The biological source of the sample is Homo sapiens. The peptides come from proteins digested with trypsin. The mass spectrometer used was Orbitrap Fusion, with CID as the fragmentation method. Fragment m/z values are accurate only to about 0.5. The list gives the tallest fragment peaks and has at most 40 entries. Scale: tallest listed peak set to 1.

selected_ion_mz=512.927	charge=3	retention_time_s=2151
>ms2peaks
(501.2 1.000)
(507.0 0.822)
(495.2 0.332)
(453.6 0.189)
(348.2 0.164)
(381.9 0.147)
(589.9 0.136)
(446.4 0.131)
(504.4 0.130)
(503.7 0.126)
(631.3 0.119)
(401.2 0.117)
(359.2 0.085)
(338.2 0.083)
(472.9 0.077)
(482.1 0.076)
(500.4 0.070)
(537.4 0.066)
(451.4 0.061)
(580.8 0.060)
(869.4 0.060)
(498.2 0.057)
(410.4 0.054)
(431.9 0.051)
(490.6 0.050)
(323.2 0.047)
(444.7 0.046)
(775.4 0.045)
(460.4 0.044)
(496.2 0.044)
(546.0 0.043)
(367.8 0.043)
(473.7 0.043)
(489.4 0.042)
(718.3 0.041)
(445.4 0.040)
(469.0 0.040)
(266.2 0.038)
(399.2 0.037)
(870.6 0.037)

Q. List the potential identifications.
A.
* (tmtpro)-GQQGSGSGQSPSR, 99%

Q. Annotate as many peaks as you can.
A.
507.0	parent-H2O³⁺
453.6	b7²⁺
381.9	b5²⁺
589.9	b10²⁺
446.4	y4
631.3	y6
401.2	b6-H2O²⁺
359.2	y3
338.2	b4²⁺
410.4	b6²⁺
431.9	y9²⁺
775.4	y8
460.4	y10²⁺
718.3	y7